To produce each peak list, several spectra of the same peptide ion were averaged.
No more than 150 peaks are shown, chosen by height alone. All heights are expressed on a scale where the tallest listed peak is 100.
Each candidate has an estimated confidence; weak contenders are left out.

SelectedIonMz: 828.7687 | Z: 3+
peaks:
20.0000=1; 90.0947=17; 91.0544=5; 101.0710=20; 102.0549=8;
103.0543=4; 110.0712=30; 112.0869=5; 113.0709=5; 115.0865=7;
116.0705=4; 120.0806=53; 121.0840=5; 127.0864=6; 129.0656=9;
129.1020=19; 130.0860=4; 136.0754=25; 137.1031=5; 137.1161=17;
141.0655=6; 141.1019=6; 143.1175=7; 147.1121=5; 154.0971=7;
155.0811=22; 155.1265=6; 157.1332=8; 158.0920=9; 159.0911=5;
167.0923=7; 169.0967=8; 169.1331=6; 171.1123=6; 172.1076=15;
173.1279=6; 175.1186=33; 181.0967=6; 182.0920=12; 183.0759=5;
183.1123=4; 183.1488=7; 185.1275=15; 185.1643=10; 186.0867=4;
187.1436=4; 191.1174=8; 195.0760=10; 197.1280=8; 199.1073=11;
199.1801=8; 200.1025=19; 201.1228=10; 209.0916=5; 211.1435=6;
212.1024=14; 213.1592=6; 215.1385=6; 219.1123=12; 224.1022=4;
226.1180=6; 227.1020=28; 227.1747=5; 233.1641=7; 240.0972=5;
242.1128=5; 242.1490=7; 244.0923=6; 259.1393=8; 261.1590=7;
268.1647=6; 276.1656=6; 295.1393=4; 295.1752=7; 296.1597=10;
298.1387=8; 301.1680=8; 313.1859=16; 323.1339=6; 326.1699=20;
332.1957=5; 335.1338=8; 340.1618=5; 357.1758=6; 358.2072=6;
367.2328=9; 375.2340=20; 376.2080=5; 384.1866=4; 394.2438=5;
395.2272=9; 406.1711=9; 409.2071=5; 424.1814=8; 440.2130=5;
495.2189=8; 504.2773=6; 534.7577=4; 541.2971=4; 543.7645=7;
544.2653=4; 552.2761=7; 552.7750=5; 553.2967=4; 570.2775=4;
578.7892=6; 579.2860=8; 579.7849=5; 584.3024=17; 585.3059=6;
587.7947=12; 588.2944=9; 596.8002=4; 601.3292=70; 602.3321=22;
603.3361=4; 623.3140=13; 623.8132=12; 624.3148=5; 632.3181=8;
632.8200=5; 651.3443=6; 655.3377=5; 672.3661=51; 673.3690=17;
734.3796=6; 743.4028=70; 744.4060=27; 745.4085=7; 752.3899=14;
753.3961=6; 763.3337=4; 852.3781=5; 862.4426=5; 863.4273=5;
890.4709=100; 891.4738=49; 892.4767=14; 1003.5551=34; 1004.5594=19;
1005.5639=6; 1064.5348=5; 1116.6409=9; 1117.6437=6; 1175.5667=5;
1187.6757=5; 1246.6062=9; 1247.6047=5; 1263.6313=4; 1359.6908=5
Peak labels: 175.1186 y1 +R; 276.1656 y2 +T; 375.2340 y3 +V; 504.2773 y4 +E; 601.3292 y5 +P; 301.1680 y5++; 672.3661 y6 +A; 743.4028 y7 +A; 890.4709 y8 +F; 1003.5551 y9 +I; 1116.6409 y10 +L; 1187.6757 y11 +A; 200.1025 b2 +QA; 313.1859 b3 +L; 541.2971 b5 +VE; 158.0920 y1-NH3; 259.1393 y2-NH3; 358.2072 y3-NH3; 584.3024 y5-NH3; 655.3377 y6-NH3; 182.0920 b2-H2O; 183.0759 b2-NH3; 295.1752 b3-H2O; 296.1597 b3-NH3; 394.2438 b4-H2O; 395.2272 b4-NH3; 651.3443 b6-H2O; 101.0710 a1; 172.1076 a2; 127.0864 PG-CO internal; 141.1019 AP-CO internal; 155.0811 PG internal; 157.1332 AL-CO internal; 169.0967 AP internal; 173.1279 VT-CO internal; 183.1123 VT-H2O internal; 185.1275 AL internal; 185.1643 LV-CO internal; 191.1174 FA-CO internal; 199.1073 PE-CO internal; 199.1801 LI-CO internal; 201.1228 VT internal; 209.0916 PE-H2O internal; 213.1592 LV internal; 219.1123 FA internal; 224.1022 PGS-H2O internal; 226.1180 QP internal; 227.1020 PE internal; 227.1747 LI internal; 233.1641 IF-CO internal; 242.1128 PGS internal; 261.1590 IF internal; 298.1387 APE internal; 326.1699 PEV internal; 332.1957 IFA internal; 357.1758 VEQ internal; 384.1866 PGSAA internal; 102.0549 immonium E; 112.0869 immonium R-NH3; 120.0806 immonium F; 121.0840 immonium F isotope; 585.3059 y5-NH3 isotope; 602.3321 y5 isotope; 603.3361 y5 2nd isotope; 673.3690 y6 isotope; 744.4060 y7 isotope; 745.4085 y7 2nd isotope; 891.4738 y8 isotope; 892.4767 y8 2nd isotope; 1004.5594 y9 isotope; 1005.5639 y9 2nd isotope; 1117.6437 y10 isotope
Hits:
1. QALVEQM(+57.02)QPGSAALIFAAPEVTR, firm
Molecular formula: C109H178N30O34S; Intensity explained: 66%; Source protein: Xaa-Pro aminopeptidase (pepP, P15034); Residues: 14-36; Organism: Escherichia coli

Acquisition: The sample originates from Escherichia coli. The method of fragmentation was HCD.